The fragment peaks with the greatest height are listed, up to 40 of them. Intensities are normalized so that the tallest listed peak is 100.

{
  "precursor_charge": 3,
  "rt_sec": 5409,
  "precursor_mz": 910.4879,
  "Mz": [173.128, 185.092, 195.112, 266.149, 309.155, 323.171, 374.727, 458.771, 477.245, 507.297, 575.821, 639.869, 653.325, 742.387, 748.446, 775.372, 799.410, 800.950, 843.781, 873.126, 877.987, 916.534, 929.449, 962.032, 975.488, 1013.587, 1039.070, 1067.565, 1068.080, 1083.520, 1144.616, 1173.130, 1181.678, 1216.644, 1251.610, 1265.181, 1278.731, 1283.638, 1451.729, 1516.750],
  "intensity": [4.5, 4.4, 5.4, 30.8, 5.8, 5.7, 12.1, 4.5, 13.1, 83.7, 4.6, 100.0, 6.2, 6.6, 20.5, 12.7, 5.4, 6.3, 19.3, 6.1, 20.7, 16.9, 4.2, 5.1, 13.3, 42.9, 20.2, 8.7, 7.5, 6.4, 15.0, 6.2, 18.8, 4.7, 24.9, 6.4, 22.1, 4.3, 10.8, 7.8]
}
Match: ISPSGPGGPGPAPGPGPAPPAPPAPPPRGPK (prob. 0.99)
Modifications: none; Molecular formula: C125H193N35O34; Theoretical neutral mass: 2728.4449 Da; Precursor mass error: -1.1 ppm; Share of listed intensity explained: 85%; Bond coverage: 14 of 30; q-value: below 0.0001
Peak identities: 748.446: y7, 374.727: y7^2, 916.534: y9 +PA, 458.771: y9^2, 1013.587: y10 +P, 507.297: y10^2, 1181.678: y12 +PA, 1278.731: y13 +P, 639.869: y13^2, 800.950: y17^2, 877.987: y19^2 +PG, 962.032: y21^2 +PA, 1039.070: y23^2 +PG, 1144.616: y26^2 +PGG, 1173.130: y27^2 +G, 1216.644: y28^2 +S, 1265.181: y29^2 +P, 843.781: y29^3, 653.325: b8, 975.488: b12, 1283.638: b16, 1451.729: b18 +PA, 173.128: a2, 185.092: int(SP), 195.112: int(PP), 266.149: int(PAP), 309.155: int(PGGP), 323.171: int(PGPA), 477.245: int(PGPAPG)

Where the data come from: The specimen is from Homo sapiens. Conditions of this sample: material: brain; extract: sarkosyl-insoluble fraction; clinical group: Parkinson's disease; method: label-free LC-MS/MS, Q Exactive Plus. The proteins had been digested by trypsin. Peptides were fragmented with HCD.